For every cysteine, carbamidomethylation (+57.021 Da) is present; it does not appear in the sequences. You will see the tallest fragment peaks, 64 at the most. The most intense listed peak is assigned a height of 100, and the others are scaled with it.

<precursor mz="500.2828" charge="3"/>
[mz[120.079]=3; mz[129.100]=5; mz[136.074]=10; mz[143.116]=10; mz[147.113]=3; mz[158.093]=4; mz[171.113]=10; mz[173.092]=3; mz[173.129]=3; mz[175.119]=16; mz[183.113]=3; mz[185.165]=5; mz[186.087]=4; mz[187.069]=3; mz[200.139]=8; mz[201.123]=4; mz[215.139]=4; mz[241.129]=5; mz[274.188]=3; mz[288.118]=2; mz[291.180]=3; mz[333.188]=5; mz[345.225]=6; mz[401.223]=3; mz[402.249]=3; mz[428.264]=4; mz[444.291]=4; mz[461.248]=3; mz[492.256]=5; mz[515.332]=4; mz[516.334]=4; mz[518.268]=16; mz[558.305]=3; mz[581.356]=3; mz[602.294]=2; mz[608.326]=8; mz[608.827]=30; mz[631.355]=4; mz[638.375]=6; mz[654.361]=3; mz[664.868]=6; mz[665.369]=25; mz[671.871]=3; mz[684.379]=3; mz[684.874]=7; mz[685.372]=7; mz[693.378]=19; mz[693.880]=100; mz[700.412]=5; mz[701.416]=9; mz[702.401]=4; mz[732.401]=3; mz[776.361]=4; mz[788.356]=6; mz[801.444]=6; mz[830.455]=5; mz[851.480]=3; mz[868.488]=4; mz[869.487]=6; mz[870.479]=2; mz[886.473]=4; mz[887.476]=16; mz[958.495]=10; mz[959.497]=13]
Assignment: LGITRPQ(+0.98)TLGQASR (probable, 95%)
PTMs: deamidation on Q7 | Molecular formula: C63H111N21O21 | Mass error: +0.2 ppm | Bonds covered: 10 of 13
Assigned peaks:
- 143.12: a2
- 158.09: y1-NH3
- 171.11: b2
- 175.12: y1
- 333.19: y3
- 428.26: GITR internal
- 461.25: y4
- 518.27: y5
- 608.33: y11 2+
- 631.36: y6
- 664.87: y12 2+
- 684.38: y13-H2O 2+
- 693.38: y13 2+
- 732.40: y7
- 868.49: b8
- 958.50: y9

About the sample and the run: Proteins were subjected to digestion with trypsin. Precursors were fragmented using HCD; instrument: Q Exactive Plus.